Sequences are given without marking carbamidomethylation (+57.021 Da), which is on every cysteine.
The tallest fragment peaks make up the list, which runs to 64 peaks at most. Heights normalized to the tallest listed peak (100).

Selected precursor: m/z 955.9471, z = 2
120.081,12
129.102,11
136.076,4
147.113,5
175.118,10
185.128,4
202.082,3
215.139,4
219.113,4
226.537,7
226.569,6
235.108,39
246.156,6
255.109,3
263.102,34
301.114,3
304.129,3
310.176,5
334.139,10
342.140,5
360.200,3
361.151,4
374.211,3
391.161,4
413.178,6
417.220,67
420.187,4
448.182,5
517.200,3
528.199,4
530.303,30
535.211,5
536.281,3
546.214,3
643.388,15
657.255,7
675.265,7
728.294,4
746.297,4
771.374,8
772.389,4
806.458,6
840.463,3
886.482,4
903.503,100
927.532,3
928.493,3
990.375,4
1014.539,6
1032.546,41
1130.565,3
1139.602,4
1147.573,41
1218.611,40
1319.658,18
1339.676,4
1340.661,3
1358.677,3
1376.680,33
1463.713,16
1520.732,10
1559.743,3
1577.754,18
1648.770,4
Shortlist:
1. DFAGGSGTADEPYLIGNAR (99%)
Mods: none
Elemental formula: C82H123N23O30
Calculated mass: 1909.8806 Da
Precursor error: -0.5 ppm
Backbone bonds with an ion: 17 of 18
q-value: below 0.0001
Protein: GLUG motif-containing protein (Ferpe_1998, H9UEV3)
Position in protein: 453-471
Neutral mass: 1909.880 Da
Order taken from the database: D1-F2
Labelled peaks:
mz,ion
120.08,imm(F)
136.08,imm(Y)
175.12,y1
202.08,internal GGS
219.11,internal FA
235.11,a2
246.16,y2
263.10,b2
334.14,b3
360.20,y3
391.16,b4
417.22,y4
420.19,a5
448.18,b5
517.20,b6-H2O
530.30,y5
535.21,b6
643.39,y6
806.46,y7
886.48,y8-NH3
903.50,y8
990.38,b11-H2O
1014.54,y9-H2O
1032.55,y9
1147.57,y10
1218.61,y11
1319.66,y12
1358.68,y13-H2O
1376.68,y13
1463.71,y14
1520.73,y15
1559.74,y16-H2O
1577.75,y16

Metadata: The sample was prepared from Fervidobacterium pennivorans DSM 9078. Sample conditions: strain: DSM 9078; genome: CP003260. The proteins had been digested by trypsin. MS/MS acquired on Orbitrap Exploris 480.